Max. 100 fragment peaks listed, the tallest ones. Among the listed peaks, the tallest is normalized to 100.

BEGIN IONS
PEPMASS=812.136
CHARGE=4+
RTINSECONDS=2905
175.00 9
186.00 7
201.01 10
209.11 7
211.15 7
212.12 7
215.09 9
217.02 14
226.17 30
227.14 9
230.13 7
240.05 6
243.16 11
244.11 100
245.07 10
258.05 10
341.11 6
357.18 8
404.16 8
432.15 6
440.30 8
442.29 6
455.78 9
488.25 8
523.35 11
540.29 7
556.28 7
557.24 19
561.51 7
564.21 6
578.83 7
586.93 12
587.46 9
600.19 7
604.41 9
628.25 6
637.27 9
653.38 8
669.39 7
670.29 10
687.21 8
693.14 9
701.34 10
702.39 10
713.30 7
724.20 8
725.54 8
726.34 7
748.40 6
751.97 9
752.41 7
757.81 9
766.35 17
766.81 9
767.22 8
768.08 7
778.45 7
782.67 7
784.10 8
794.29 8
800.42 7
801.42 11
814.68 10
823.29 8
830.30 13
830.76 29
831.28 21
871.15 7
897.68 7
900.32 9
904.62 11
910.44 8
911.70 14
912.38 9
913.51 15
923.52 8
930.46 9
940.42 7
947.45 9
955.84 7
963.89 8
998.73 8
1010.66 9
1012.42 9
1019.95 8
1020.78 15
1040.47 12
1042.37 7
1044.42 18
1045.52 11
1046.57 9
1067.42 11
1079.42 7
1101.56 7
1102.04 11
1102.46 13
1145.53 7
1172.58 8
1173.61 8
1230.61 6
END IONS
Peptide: KGPLGRWDFDTQEEYSEYMNNKEALPK (high)
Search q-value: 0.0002
Protein: Protein Red (IK, Q13123)
Residues: 475-501
Order not fixed by the main ion series: K1-G2, P3-D8, F9-D10, T11-Q12, S16-E17, N20-K22, E23-A24, P26-K27
Identified fragments: 186.00 b2+, 226.17 y2-H2O+, 244.11 y2+, 357.18 y3+, 455.78 b8++, 540.29 y5-NH3+, 557.24 y5+, 586.93 b10++, 604.41 y10++, 637.27 b11++ or b16+++, 701.34 b12++, 766.35 b13++, 794.29 y13++, 830.76 b14++, 910.44 b8+, 912.38 b15++, 913.51 y8+, 963.89 b24+++, 1019.95 b17++, 1040.47 b9-NH3+, 1044.42 y9+, 1045.52 y9+ isotope, 1101.56 b18++, 1172.58 b10+

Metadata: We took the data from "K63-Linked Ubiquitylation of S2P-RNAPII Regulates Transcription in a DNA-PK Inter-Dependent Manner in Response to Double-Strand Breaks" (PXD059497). Source organism: Homo sapiens. Experimental condition: strain: U2OS; material: cell lysate immunoprecipitate; treatment: neocarzinostatin; time: 2 h; antibody: S2P-RNAPII; extract: immunoprecipitation, on-bead digestion. The proteins had been digested by trypsin. Instrument: Orbitrap Fusion Lumos, HCD. Expect fragment mass errors of up to 0.5 m/z.